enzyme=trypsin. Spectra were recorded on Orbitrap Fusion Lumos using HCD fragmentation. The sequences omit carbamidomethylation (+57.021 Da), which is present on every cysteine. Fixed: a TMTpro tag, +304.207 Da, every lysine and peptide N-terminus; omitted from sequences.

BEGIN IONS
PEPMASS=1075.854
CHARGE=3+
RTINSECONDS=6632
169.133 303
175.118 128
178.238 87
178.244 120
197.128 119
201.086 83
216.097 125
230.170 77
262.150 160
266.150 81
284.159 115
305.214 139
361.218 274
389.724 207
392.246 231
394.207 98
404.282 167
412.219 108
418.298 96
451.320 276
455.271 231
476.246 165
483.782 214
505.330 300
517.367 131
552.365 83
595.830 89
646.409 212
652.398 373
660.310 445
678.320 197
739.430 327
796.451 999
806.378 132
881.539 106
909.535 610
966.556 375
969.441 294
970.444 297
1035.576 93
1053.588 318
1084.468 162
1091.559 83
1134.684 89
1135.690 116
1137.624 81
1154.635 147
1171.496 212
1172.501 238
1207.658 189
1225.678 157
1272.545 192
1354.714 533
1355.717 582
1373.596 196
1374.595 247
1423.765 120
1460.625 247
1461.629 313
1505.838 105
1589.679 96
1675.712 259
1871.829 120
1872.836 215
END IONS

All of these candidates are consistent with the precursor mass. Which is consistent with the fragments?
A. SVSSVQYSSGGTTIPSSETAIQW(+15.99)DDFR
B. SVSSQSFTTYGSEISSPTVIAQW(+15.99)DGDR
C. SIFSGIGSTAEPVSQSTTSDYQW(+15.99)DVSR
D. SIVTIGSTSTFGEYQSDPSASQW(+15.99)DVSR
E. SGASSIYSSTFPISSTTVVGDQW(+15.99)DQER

The peptide is SIFSGIGSTAEPVSQSTTSDYQW(+15.99)DVSR (C).

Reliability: 90%
Ion assignments: y1 = 175.118 | y2 = 262.150 | y3 = 361.218 | y4 = 476.246 | y5 = 678.320 | y6 = 806.378 | y7 = 969.441 | y8 = 1084.468 | y9 = 1171.496 | y10 = 1272.545 | y11 = 1373.596 | y12 = 1460.625 | y14 = 1675.712 | y16 = 1871.829 | b1 = 392.246 | b2 = 505.330 | b3 = 652.398 | b4 = 739.430 | b5 = 796.451 | b6 = 909.535 | b7 = 966.556 | b8 = 1053.588 | b9 = 1154.635 | b10 = 1225.678 | b11 = 1354.714 | y5-H2O = 660.310 | b8-H2O = 1035.576 | b10-H2O = 1207.658 | a6 = 881.539 | int. PV-CO = 169.133 | int. PV = 197.128 | int. AE = 201.086 | int. SQ = 216.097 | int. PVS-H2O = 266.150 | int. PVS = 284.159 | int. PVSQ = 412.219 | whole tag = 305.214 | y7 13C = 970.444 | y9 13C = 1172.501 | b11 13C = 1355.717 | y11 13C = 1374.595 | y12 13C = 1461.629 | y16 13C = 1872.836